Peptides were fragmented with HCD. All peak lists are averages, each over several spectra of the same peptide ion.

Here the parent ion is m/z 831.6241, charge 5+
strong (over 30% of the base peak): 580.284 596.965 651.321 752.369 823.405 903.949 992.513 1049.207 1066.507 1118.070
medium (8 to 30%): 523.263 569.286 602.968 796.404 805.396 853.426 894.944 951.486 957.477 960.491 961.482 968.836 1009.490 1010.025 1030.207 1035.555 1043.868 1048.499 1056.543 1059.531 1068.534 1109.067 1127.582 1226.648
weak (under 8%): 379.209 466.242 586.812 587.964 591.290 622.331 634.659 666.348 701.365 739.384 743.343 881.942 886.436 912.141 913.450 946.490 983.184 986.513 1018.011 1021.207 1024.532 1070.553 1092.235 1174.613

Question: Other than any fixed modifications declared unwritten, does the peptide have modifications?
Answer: None to report.

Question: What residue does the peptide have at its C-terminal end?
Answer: Arginine, R.

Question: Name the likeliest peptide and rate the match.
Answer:
1. KQVSDGVAHIHASFNNTIVTITDRQGNALGWATAGGSGFR - confident, 99%

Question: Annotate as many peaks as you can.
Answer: 379.209 = y3; 466.242 = y4; 523.263 = y5; 569.286 = b16^3; 580.284 = y6; 586.812 = b11^2; 602.968 = b17^3; 622.331 = b12^2; 651.321 = y7; 739.384 = b14^2; 752.369 = y8; 796.404 = b15^2; 805.396 = y9-H2O; 823.405 = y9; 853.426 = b16^2; 894.944 = b17-H2O^2; 903.949 = b17^2; 951.486 = b18-H2O^2; 960.491 = b18^2; 968.836 = b27^3; 992.513 = b28^3; 1009.490 = y10; 1010.025 = b19^2; 1018.011 = y20^2; 1030.207 = b29^3; 1035.555 = b10; 1048.499 = y11-H2O; 1049.207 = b30^3; 1059.531 = y21-H2O^2; 1066.507 = y11; 1068.534 = y21^2; 1109.067 = y22-H2O^2; 1118.070 = y22^2; 1174.613 = y23^2

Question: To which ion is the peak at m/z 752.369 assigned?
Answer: The ion y8 accounts for m/z 752.369: the last 8 residues (TAGGSGFR), charge 1+.

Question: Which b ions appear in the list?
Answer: b10, b11, b12, b14, b15, b16, b17, b18, b19, b27, b28, b29 and b30.

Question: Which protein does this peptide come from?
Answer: Small ribosomal subunit protein uS11 (rpsK, P0A7R9), residues 14 to 53.

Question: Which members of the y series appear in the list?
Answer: y3, y4, y5, y6, y7, y8, y9, y10, y11, y20, y21, y22 and y23.